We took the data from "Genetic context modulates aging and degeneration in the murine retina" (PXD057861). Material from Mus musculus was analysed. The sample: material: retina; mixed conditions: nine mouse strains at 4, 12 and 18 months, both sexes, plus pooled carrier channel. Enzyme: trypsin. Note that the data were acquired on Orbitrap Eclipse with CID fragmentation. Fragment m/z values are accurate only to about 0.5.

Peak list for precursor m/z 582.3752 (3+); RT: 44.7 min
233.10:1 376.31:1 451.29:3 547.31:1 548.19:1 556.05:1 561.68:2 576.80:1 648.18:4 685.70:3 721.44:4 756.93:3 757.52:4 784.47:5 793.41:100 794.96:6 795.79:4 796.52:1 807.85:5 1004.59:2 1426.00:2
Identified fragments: [(451.29, "y1"), (685.70, "y7++"), (376.31, "b1"), (648.18, "b7++"), (721.44, "a5")]
Best candidate: (tmtpro)-AATSNLK(tmtpro)K(tmtpro)
Assignment confidence: more likely than not
Also possible: none close
Observed mass: 1744.104 Da